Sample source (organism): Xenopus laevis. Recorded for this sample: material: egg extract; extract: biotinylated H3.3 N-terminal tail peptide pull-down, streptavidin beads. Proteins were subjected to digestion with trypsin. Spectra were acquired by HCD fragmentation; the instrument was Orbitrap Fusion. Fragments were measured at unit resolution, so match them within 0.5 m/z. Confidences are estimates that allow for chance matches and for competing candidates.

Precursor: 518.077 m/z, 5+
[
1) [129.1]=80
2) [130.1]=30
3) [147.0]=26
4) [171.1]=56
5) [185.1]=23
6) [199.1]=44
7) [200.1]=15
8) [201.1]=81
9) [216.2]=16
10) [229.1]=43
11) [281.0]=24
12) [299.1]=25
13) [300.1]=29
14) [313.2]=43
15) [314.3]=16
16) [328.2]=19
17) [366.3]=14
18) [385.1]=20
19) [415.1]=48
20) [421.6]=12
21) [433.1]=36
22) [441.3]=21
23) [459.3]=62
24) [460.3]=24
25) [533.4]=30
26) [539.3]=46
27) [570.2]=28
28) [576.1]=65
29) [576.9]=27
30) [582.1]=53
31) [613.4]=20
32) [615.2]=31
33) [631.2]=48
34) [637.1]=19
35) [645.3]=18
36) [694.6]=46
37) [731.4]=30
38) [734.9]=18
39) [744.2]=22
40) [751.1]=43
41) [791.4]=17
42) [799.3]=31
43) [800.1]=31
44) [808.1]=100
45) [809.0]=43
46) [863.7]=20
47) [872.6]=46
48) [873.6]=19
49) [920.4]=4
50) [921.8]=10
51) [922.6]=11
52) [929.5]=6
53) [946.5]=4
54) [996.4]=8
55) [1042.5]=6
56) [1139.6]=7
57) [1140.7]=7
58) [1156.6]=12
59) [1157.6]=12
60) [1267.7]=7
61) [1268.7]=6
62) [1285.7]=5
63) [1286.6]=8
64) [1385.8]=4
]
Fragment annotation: y1 147.0; y4 459.3; y7 731.4; y7^2 366.3; y9 946.5; y12^2 637.1; y13^2 694.6; y14^2 751.1; y15^2 808.1; y15^3 539.3; y16^2 872.6; y16^3 582.1; y17^2 921.8; y17^3 615.2; y20^3 734.9; b2 199.1; b3 328.2; b4 385.1; b6 631.2; b7 744.2; b22^2 1156.6; y1-H2O 129.1; y4-H2O 441.3; y9-NH3 929.5; y16-H2O^2 863.7; b6-H2O 613.4; a2 171.1; a3 300.1; y4 isotope 460.3
Putative peptide: VVEGMDIVENLDRLGSQSGKPSKK (99%)
Modified residues: none
Elemental formula: C109H188N32O38S
Calculated monoisotopic mass: 2585.3483 Da
Matched intensity: 55%
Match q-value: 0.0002
Residues whose order the peaks leave open: M5-D6, R13-G15, S16-Q17, S18-K20, P21-S22